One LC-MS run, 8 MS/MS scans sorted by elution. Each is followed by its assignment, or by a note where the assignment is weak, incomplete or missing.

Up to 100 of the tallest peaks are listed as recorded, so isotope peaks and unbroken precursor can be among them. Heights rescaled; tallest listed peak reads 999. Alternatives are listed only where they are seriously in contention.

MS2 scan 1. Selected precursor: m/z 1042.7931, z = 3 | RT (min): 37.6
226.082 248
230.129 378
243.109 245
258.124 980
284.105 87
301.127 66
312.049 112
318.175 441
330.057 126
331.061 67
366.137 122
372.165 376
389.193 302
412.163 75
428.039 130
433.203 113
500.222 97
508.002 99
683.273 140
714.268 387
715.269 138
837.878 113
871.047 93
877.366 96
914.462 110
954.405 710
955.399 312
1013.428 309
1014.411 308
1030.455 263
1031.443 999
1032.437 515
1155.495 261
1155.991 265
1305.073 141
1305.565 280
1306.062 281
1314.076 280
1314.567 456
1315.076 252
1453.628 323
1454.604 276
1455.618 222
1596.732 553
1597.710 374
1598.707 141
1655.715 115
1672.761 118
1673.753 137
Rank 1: AWNQPGNNGQDRDPWGSSKPGGNSEGN[+0.9840]GNK, strong
Theoretical neutral mass: 3125.3572 Da
Intensity explained: 52%
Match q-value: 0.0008
Precursor neutral mass: 3125.357 Da
Peaks accounted for: 318.175 y3 | 433.203 y4 | 877.366 y9 | 1031.443 y11 | 1673.753 y17 | 1030.455 y20++ | 1314.076 y26++ | 258.124 b2 | 372.165 b3 | 500.222 b4 | 1453.628 b13 | 301.127 y6-H2O++ | 1013.428 y11-H2O | 1014.411 y11-NH3 | 1305.073 y26-H2O++ | 1305.565 y26-NH3++ | 230.129 a2 | 243.109 int(NQ) | 1306.062 y26-NH3++ iso1 | 1314.567 y26++ iso1 | 1315.076 y26++ iso2

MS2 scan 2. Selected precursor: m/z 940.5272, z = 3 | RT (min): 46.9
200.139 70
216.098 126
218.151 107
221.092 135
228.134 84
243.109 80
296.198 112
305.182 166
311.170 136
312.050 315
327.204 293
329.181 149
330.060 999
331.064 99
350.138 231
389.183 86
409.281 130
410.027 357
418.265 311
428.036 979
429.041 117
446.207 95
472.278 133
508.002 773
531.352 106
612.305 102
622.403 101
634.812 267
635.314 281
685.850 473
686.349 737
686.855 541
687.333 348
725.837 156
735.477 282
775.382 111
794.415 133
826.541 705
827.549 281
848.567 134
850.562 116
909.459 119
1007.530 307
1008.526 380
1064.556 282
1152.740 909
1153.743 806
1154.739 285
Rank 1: ISQVQTHNVGPYQNVPTKPVVILSAK at M+2, moderate or ISQVQTHNVGPYQN[+0.9840]VPTKPVVILSAK at M+1, very weak
Species: Klebsiella pneumoniae
Precursor neutral mass: 2818.560 Da (M+2 peak)
Peaks accounted for under the best match: 218.151 y2 | 305.182 y3 | 418.265 y4 | 531.352 y5 | 826.541 y8 | 1152.740 y11 | 329.181 b3 | 794.415 b7 | 1007.530 b9 | 1064.556 b10 | 200.139 y2-H2O | 311.170 b3-H2O | 775.382 b14-NH3++ | 296.198 int(PVV) | 327.204 int(PTK) | 389.183 int(PYQ) | 409.281 int(PVVI) | 446.207 int(GPYQ) | 827.549 y8 iso1 | 1008.526 b9 iso1 | 1153.743 y11 iso1 | 1154.739 y11 iso2

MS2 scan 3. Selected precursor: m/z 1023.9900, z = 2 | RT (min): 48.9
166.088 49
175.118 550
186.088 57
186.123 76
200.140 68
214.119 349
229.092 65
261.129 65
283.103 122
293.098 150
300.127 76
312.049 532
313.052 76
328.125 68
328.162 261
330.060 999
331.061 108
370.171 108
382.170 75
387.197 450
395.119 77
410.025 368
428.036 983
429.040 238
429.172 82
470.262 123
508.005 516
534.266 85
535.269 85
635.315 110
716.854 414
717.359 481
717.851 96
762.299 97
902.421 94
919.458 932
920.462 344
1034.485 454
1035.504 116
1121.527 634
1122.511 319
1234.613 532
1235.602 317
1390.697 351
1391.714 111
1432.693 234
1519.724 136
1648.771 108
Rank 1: VNNAEEGVLSN[+0.9840]GVQTFPDR, very strong
Theoretical neutral mass: 2045.9654 Da
Intensity explained: 47%
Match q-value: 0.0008
Precursor neutral mass: 2045.965 Da
Peaks accounted for: 175.118 y1 | 387.197 y3 | 534.266 y4 | 635.315 y5 | 919.458 y8 | 1034.485 y9 | 1121.527 y10 | 1234.613 y11 | 1390.697 y13 | 1519.724 y14 | 1648.771 y15 | 214.119 b2 | 328.162 b3 | 370.171 y3-NH3 | 902.421 y8-NH3 | 382.170 b4-NH3 | 186.123 a2 | 186.088 int(NA) | 229.092 int(NN) | 300.127 int(NNA) | 429.172 int(NNAE) | 920.462 y8 iso1

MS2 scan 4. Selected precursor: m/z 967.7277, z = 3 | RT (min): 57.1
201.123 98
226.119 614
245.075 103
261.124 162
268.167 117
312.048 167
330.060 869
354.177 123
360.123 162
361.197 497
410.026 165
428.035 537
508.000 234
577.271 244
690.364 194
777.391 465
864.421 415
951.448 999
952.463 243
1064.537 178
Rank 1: LADNNDDDSPM[+15.9949]DADSDELSSSISEWR at M+1, moderate
Precursor neutral mass: 2900.161 Da (M+1 peak)
Peaks accounted for: 361.197 y2 | 577.271 y4 | 690.364 y5 | 777.391 y6 | 864.421 y7 | 951.448 y8 | 1064.537 y9 | 201.123 int(LS) | 245.075 int(DE) | 360.123 int(PM[+15.9949]D)

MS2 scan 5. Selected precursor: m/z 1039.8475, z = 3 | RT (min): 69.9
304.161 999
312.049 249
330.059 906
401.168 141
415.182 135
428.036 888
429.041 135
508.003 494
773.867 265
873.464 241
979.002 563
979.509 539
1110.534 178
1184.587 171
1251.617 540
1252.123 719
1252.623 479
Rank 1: AIDDVTPGEFDALLLPGGYSPDQLRGDER at M+1, weak
Precursor neutral mass: 3116.521 Da (M+1 peak)
Peaks accounted for: 304.161 y2 | 773.867 y14++ | 979.002 y18++ | 1251.617 y23++ | 415.182 b4 | 979.509 y18++ iso1 | 1252.123 y23++ iso1 | 1252.623 y23++ iso2

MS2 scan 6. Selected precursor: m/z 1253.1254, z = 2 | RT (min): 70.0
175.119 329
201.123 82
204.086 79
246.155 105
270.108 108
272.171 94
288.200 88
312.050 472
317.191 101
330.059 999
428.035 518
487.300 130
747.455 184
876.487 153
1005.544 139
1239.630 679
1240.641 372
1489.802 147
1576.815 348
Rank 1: AISDVADQQSHLSFEEFLAVAAR at M+1, strong
Theoretical neutral mass: 2503.2343 Da
Intensity explained: 54%
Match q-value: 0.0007
Species: Klebsiella pneumoniae
Precursor neutral mass: 2504.236 Da (M+1 peak)
Peaks accounted for: 175.119 y1 | 246.155 y2 | 317.191 y3 | 487.300 y5 | 747.455 y7 | 876.487 y8 | 1005.544 y9 | 1239.630 y11 | 1489.802 y13 | 1576.815 y14 | 201.123 int(IS) | 1240.641 y11 iso1

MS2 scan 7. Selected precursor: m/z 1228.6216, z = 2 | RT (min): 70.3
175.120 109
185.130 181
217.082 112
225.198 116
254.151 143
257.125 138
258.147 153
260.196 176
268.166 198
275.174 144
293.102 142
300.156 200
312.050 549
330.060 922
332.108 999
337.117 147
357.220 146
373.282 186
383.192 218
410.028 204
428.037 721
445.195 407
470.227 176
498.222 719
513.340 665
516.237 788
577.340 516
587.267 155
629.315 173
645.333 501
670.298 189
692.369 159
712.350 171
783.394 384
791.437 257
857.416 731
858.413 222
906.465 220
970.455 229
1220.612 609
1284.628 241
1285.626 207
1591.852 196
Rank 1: AITDDIATLSAVSQVDYDGM[+15.9949]ILK at M+1, strong
Theoretical neutral mass: 2454.2200 Da
Intensity explained: 53%
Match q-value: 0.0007
Precursor neutral mass: 2455.229 Da (M+1 peak)
Peaks accounted for: 260.196 y2 | 373.282 y3 | 577.340 y5 | 692.369 y6 | 970.455 y8 | 1284.628 y11 | 185.130 b2 | 516.237 b5 | 629.315 b6 | 513.340 y5-CH4SO | 791.437 y7-CH4SO | 906.465 y8-CH4SO | 268.166 b3-H2O | 383.192 b4-H2O | 498.222 b5-H2O | 783.394 b8-H2O | 258.147 int(SAV) | 300.156 int(DIA) | 332.108 int(TDD) | 445.195 int(ITDD) | 1285.626 y11 iso1

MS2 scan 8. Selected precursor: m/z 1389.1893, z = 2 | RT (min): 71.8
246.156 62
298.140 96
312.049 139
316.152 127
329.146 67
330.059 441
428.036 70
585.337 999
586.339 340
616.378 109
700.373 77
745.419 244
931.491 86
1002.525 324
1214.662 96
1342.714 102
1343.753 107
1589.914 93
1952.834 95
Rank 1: GGDVLSNEEGTEFVQVIAADEGVSVVR at M+1, strong
Theoretical neutral mass: 2775.3563 Da
Intensity explained: 28%
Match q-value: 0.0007
Species: Klebsiella pneumoniae
Precursor neutral mass: 2776.364 Da (M+1 peak)
Peaks accounted for: 616.378 y6 | 745.419 y7 | 931.491 y9 | 1002.525 y10 | 1214.662 y12 | 1342.714 y13 | 329.146 b4

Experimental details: In terms of species, the sample is from Klebsiella pneumoniae. Sample details: extract: phosphopeptide enrichment. Cleaved with trypsin. The mass spectrometer used for acquisition was TripleTOF 5600.